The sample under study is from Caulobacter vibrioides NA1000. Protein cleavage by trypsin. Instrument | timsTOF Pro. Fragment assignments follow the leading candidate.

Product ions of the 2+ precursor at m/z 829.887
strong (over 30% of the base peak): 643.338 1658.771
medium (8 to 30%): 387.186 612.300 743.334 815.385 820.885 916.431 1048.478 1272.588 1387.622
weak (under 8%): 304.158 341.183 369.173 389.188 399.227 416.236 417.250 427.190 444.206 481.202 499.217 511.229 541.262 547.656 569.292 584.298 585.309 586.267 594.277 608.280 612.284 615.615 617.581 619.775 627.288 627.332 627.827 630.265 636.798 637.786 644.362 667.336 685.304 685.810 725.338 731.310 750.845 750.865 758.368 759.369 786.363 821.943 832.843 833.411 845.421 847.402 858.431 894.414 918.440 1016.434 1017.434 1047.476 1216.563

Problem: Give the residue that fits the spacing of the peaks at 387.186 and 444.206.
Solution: Between the peaks lies a gap of 57.020, matching glycine (G), for which the residue mass is 57.021.

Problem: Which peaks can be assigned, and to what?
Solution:
| m/z | ion |
|---|---|
| 304.158 | y(2) +ER |
| 417.250 | y(3) +L |
| 643.338 | y(5) +PE |
| 758.368 | y(6) +D |
| 815.385 | y(7) +G |
| 916.431 | y(8) +T |
| 1047.476 | y(9) +M |
| 608.280 | y(11)++ +PA |
| 1272.588 | y(12) +G |
| 636.798 | y(12)++ |
| 1387.622 | y(13) +D |
| 750.845 | y(14)++ +I |
| 387.186 | b(4) |
| 444.206 | b(5) +G |
| 541.262 | b(6) +P |
| 612.300 | b(7) +A |
| 743.334 | b(8) +M |
| 1016.434 | b(11) +TGD |
| 685.304 | y(13)-H2O++ |
| 685.810 | y(13)-NH3++ |
| 369.173 | b(4)-H2O |
| 594.277 | b(7)-H2O |
| 725.338 | b(8)-H2O |
| 584.298 | a(7) |
| 820.885 | precursor-H2O++ |
| 1658.771 | precursor |

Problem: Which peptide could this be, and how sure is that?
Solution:
#1 TGIDGPAMTGDPELER (very strong)

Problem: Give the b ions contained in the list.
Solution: b4, b5, b6, b7, b8 and b11.

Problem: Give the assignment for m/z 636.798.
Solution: Assignment for m/z 636.798: y(12)++, i.e. the last 12 residues (GPAMTGDPELER), charge 2+.